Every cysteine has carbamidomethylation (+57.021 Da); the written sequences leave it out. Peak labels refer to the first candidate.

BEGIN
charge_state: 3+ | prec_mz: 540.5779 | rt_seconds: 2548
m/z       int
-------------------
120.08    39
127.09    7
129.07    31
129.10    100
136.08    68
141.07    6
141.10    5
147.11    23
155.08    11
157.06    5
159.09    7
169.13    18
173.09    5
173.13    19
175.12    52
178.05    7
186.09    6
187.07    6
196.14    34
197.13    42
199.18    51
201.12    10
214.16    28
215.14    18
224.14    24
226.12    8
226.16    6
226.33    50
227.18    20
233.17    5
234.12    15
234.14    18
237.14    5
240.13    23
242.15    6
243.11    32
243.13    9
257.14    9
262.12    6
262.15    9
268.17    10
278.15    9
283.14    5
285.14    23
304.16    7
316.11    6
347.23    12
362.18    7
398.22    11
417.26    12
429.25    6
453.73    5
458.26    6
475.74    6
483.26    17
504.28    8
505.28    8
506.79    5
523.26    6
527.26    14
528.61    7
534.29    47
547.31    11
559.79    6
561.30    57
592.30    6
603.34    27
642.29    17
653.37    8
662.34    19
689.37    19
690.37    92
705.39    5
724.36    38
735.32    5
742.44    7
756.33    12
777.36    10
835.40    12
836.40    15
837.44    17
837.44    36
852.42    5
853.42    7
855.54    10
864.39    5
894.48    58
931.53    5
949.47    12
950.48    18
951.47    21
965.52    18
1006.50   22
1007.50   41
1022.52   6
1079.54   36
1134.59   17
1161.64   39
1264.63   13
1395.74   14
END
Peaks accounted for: y1+ 147.11 | y2+ 234.14 | y3+ 347.23 | y5+ 547.31 | y6+ 662.34 | y7+ 777.36 | y8+ 864.39 | b2+ 285.14 | b3+ 398.22 | b4+ 527.26 | b5+ 642.29 | b6+ 756.33 | y1-H2O+ 129.10 | y4-H2O+ 458.26 | a2+ 257.14 | Imm-F 120.08
First choice: HFLEDNSDDAELSK, 0.90
Calculated mass: 1618.7111 Da
Precursor mass error: +0.5 ppm
Intensity explained: 18%
Cleavages seen: 11 of 13
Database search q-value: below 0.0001
From protein: Septin-4 (Septin4, A0A096MJN4)
Protein's organism: Rattus norvegicus
Probably co-isolated: QLIEKGPQYGSLER [z=3] - y1+ 175.12 | b2+ 242.15 | y2+ 304.16 | y4+ 504.28 | y5+ 561.30 | y6+ 724.36 | y7+ 852.42 | y8+ 949.47 | y9+ 1006.50 | y10+ 1134.59

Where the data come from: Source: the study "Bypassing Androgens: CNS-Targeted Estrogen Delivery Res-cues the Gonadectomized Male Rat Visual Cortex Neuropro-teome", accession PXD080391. Sample origin: Rattus norvegicus. The study asks how androgen deprivation by orchiectomy changes the visual cortex proteome of male Brown Norway rats. It also tests whether brain-targeted estradiol delivery from DHED prodrug eye drops reverses these changes. The discovery comparison is intact (naive) versus orchiectomized rats, n=5 each; a second set compares orchiectomized rats given DHED or vehicle eye drops for 21 days. Sample details: strain: Brown Norway; material: visual cortex. Enzymatic digestion was performed using trypsin. What were the spectra measured on? Orbitrap Exploris 480.